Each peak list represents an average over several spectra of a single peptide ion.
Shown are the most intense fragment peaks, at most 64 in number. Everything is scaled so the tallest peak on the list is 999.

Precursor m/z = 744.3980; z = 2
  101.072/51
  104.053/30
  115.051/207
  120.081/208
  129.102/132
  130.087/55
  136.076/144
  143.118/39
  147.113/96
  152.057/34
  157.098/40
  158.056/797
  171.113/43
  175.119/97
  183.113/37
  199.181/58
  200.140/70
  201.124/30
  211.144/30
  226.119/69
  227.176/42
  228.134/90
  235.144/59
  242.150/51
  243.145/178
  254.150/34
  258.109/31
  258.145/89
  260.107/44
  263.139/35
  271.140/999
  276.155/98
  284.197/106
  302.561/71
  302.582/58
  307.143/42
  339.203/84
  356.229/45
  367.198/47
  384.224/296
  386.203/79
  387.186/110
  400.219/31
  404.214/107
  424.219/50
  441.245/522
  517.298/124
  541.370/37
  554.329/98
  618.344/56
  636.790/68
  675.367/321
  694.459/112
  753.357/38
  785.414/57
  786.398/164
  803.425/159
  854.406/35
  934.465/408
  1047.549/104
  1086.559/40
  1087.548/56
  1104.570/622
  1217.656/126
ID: [+43.0058]-NLLGLMQGTLQEK
Confidence in the match: very high
Modified residues: carbamylation on the N-terminus
Formula: C63H110N18O21S
From protein: Malate synthase G (glcB, P37330)
Assigned peaks:
ion	m/z
Imm-Q	101.07
Imm-M	104.05
y1-H2O	129.10
y1-NH3	130.09
internal LG-CO	143.12
y1	147.11
b1	158.06
internal LG	171.11
internal LL-CO	199.18
internal LL	227.18
internal LQ	242.15
a2	243.15
internal QE	258.11
y2-H2O	258.15
internal MQ	260.11
b2	271.14
y2	276.16
internal LLG	284.20
a3	356.23
b3-NH3	367.20
b3	384.22
y3-H2O	386.20
y3-NH3	387.19
internal QGTL	400.22
y3	404.21
b4-NH3	424.22
b4	441.25
y4	517.30
b5	554.33
y5	618.34
y6	675.37
y7-H2O	785.41
y7-NH3	786.40
y7	803.43
y8	934.47
y9	1047.55
y10-H2O	1086.56
y10-NH3	1087.55
y10	1104.57
y11	1217.66

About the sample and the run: Sampled organism(s): Escherichia coli. These are HCD spectra.